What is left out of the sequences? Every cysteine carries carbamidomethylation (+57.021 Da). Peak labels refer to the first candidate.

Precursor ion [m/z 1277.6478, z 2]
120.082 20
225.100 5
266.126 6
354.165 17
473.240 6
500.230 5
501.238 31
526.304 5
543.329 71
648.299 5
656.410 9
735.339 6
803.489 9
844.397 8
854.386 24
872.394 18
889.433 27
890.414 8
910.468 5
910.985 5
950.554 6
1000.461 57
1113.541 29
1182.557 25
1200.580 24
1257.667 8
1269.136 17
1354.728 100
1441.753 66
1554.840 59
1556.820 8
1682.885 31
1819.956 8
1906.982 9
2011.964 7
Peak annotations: imm. F = 120.08, int(SH) = 225.10, int(HQ) = 266.13, b3 = 354.17, a4 = 473.24, int(FSHQ) = 500.23, b4 = 501.24, y5-17 = 526.30, y5 = 543.33, b5 = 648.30, y6 = 656.41, b6 = 735.34, y7 = 803.49, a7 = 844.40, b7-18 = 854.39, b7 = 872.39, y16(2+) = 910.47, y8 = 950.55, b8 = 1000.46, b9 = 1113.54, b10-18 = 1182.56, b10 = 1200.58, y11 = 1257.67, precursor-17(2+) = 1269.14, y12 = 1354.73, y13 = 1441.75, y14 = 1554.84, y15 = 1682.89, y16 = 1819.96, y17 = 1906.98, b17 = 2011.96
Peptide candidates:
- [-17.0265]-QELFFSHQLSPGSYFFLPLGTR	99%
Modified residues: cyclisation to pyroglutamate on the N-terminus
Calculated monoisotopic mass: 2553.2692 Da
Mass error: +4.6 ppm
Bonds covered: 13 of 21
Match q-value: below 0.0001
Measured neutral mass: 2553.281 Da
Residues the ladder does not order: Q1-L3, G12-Y14, P18-R22

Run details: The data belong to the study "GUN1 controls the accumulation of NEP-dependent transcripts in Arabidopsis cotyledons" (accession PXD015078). Organism of origin: Arabidopsis thaliana. The sample: strain: Col-0; genotype: wild type; material: seedlings (cotyledons); treatment: lincomycin; time: 6 days after sowing; extract: soluble protein fraction. Proteins were cut into peptides with trypsin. The measurements were made on Q Exactive.